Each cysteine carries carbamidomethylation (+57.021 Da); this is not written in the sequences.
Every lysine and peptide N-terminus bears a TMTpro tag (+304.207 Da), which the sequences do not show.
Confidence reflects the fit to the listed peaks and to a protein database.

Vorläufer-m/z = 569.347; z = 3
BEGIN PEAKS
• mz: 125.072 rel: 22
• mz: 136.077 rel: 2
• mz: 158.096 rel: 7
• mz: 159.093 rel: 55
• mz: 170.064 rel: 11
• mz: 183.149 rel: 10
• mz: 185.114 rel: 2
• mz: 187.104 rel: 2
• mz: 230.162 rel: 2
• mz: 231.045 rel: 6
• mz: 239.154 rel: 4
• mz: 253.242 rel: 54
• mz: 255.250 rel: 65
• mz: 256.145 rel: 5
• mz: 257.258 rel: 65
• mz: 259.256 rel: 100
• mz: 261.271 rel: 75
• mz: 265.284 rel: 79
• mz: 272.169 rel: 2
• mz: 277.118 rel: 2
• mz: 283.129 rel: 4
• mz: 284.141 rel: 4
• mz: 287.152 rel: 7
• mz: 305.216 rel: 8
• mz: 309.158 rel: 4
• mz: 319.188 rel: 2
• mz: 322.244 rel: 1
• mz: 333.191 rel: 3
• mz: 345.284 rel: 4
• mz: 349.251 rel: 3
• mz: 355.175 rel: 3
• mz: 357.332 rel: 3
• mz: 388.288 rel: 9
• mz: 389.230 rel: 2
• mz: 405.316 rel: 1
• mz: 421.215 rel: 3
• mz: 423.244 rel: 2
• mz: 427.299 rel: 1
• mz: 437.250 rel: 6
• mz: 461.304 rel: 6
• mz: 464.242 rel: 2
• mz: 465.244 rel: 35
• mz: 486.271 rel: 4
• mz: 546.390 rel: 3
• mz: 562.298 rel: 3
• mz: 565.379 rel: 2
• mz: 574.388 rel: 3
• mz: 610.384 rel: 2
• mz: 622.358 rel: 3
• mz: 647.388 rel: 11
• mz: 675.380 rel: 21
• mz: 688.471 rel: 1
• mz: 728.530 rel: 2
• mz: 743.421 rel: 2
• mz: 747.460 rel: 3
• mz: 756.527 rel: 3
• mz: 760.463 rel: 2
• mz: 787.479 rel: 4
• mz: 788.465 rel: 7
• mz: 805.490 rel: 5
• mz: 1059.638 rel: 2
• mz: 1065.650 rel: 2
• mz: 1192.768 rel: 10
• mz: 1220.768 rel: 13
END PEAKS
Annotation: y4 = 486.271, b1 = 465.244, b2 = 562.298, b3 = 675.380, b4 = 788.465, b5 = 1220.768, a1 = 437.250, a3 = 647.388, a5 = 1192.768, Imm-W = 159.093, tag ion = 305.216
Best hit: CPLLKPWAL
Reliability: 65%
Runners-up: another sequence or form [35%]
Observed mass: 1705.019 Da

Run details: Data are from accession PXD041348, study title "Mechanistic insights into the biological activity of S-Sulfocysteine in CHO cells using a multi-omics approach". Sample: Cricetulus griseus. Sample details: run type: fraction series; strain: CHO-K1 GS; material: cells; extract: tryptic peptides, high pH reversed-phase fraction; fraction: fraction 4. The proteins had been digested by trypsin. The mass spectrometer used for acquisition was timsTOF Pro.